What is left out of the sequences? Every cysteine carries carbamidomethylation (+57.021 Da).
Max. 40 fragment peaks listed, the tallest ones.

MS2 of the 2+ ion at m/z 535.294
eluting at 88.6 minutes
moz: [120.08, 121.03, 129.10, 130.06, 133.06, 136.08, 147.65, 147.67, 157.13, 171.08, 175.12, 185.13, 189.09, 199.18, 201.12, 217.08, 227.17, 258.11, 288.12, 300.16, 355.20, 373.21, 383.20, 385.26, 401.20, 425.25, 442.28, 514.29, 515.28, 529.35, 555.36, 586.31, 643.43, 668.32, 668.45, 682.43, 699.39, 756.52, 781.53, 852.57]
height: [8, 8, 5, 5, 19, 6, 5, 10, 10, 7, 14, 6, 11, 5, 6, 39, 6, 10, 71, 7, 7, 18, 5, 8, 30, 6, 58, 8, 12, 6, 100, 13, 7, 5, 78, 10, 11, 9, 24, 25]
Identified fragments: 175.12 y1 +R, 515.28 y4 +GPW, 586.31 y5 +A, 699.39 y6 +L, 258.11 b3 +AAD
Top hit: AADLLAGPWR
Probability: 90%
Alternative assignments: nothing close
Intensity explained: 9% | Backbone bonds with an ion: 5 of 9 | From protein: L-glutamate gamma-semialdehyde dehydrogenase (rocA, O50443) | Location: 110-119 | Organism: Mycobacterium tuberculosis | Stretches of unproven order: A1-D3, G7-W9
Probable co-eluting peptide: TDALIIGPLR (2+, m/z 534.83): 217.08 b2, 288.12 b3, 385.26 y3, 401.20 b4, 442.28 y4, 514.29 b5, 555.36 y5, 668.45 y6, 781.53 y7, 852.57 y8

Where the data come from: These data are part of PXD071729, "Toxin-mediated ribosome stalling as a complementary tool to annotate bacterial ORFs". Species of origin: Mycobacterium tuberculosis H37Rv. Protein digestion was performed with trypsin. The data come from Orbitrap Eclipse.